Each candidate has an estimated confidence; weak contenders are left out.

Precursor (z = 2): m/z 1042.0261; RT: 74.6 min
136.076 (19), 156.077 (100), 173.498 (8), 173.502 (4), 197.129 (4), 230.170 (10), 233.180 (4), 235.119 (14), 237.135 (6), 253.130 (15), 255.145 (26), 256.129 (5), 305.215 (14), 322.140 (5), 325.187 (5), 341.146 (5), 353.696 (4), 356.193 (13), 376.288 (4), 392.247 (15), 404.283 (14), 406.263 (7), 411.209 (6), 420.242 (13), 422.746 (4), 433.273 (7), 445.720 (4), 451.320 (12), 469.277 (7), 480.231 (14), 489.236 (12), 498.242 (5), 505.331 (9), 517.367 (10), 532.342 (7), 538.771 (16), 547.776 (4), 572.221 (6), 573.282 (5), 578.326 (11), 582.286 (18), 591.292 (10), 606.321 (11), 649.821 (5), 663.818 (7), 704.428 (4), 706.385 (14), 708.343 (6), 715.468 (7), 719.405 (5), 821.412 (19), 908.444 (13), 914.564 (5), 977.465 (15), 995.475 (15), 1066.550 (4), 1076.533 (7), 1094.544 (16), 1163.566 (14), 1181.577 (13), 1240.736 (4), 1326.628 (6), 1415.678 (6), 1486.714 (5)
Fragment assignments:
156.077  y1 +H
255.145  y2 +V
356.193  y3 +T
469.277  y4 +L
392.247  b1 +(tmtpro)-S
578.326  b2 +W
706.385  b3 +Q
821.412  b4 +D
908.444  b5 +S
995.475  b6 +S
1094.544  b7 +V
1181.577  b8 +S
1415.678  b10 +YA
1486.714  b11 +A
237.135  y2-H2O
977.465  b6-H2O
1076.533  b7-H2O
1163.566  b8-H2O
1326.628  b9-H2O
1066.550  a7
322.140  int(SYA)
136.076  imm. Y
305.215  intact tag
Possible sequences:
- (tmtpro)-SWQDSSVSYAAGALTVH: high
Elemental formula: C86[13C]7H140N22[15N]2O30 | Share of listed intensity explained: 53% | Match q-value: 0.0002 | Observed mass: 2082.038 Da

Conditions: Derived from Rattus norvegicus. The sample: material: whole brain. The digest was prepared with trypsin. The peptide ions were fragmented by HCD; the mass spectrometer was Orbitrap Fusion.